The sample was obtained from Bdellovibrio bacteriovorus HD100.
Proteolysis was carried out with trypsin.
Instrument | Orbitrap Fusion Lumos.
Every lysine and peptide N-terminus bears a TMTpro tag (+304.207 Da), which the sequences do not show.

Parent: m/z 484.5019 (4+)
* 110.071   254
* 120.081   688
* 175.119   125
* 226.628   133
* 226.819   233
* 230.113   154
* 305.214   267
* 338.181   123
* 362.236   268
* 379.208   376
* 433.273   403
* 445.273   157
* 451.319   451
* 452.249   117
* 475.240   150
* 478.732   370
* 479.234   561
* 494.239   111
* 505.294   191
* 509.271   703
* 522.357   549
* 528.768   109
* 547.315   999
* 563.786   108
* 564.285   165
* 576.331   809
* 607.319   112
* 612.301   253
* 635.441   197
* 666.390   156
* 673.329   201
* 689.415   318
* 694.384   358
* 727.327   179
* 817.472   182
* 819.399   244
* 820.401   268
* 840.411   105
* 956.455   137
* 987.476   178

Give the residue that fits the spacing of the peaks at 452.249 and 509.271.
The match is glycine (G): gap 57.022, residue mass 57.021.

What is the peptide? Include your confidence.
1. M(ox)GPITQFIDHHYR (99%)

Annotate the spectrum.
immonium H (110.07) | immonium F (120.08) | y1 (175.12) | whole tag (305.21) | y2 (338.18) | b2-CH4SO (445.27) | b1 (452.25) | y3 (475.24) | y7^2 (494.24) | b2 (509.27) | y4 (612.30) | y5 (727.33) | y6 (840.41) | y7 (987.48)

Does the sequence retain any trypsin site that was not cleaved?
Missed cleavages: none.

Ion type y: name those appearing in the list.
y1, y2, y3, y4, y5, y6 and y7.

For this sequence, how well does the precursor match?
Theoretical m/z 484.5021; mass error -0.4 ppm.